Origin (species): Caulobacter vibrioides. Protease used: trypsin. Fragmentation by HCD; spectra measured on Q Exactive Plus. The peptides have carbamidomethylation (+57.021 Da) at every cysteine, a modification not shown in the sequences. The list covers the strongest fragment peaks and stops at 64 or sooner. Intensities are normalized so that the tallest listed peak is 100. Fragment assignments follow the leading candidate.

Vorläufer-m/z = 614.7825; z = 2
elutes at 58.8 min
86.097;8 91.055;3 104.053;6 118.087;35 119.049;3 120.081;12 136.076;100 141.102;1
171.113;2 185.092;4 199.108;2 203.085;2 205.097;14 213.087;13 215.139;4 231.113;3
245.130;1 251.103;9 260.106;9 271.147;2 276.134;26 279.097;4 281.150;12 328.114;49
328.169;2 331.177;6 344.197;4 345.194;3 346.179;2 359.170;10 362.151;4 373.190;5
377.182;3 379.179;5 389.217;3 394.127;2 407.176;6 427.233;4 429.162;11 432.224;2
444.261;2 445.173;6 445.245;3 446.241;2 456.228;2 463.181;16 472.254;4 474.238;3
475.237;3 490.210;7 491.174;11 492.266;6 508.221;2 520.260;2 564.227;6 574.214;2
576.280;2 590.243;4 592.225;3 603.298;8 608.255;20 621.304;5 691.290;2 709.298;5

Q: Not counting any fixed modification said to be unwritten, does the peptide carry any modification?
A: None to report.

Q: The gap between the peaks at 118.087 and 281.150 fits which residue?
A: The step is 163.063; tyrosine (Y) has residue mass 163.063 and matches it.

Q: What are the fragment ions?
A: 118.087 = y1, 281.150 = y2, 608.255 = y5, 709.298 = y6, 205.097 = b2, 276.134 = b3, 407.176 = b4, 520.260 = b5, 621.304 = b6, 590.243 = y5-H2O, 691.290 = y6-H2O, 603.298 = b6-H2O, 379.179 = a4, 492.266 = a5, 171.113 = internal-TP-CO, 185.092 = internal-PD-CO, 199.108 = internal-TP, 203.085 = internal-AM, 213.087 = internal-PD, 215.139 = internal-LT, 245.130 = internal-ML, 251.103 = internal-DY-CO, 260.106 = internal-GAM, 279.097 = internal-DY, 328.114 = internal-PDD, 328.169 = internal-MLT-H2O, 346.179 = internal-MLT, 373.190 = internal-GAML, 394.127 = internal-DDY, 429.162 = internal-TPDD, 491.174 = internal-PDDY, 86.097 = imm. L/I, 104.053 = imm. M, 120.081 = imm. F, 136.076 = imm. Y

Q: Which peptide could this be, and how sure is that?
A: FGAMLTPDDYV
Confidence: 99%

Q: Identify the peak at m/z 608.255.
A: m/z: 608.255 | Ion: y5 | Description: the last 5 residues (PDDYV), charge 1+

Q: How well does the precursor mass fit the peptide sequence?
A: Calculation gives m/z 614.7814, hence an error of +1.8 ppm.

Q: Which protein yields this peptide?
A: Soluble lytic murein transglycosylase SdpA (sdpA, A0A0H3C7P1), residues 197 to 207.

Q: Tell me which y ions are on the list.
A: y1, y2, y5 and y6.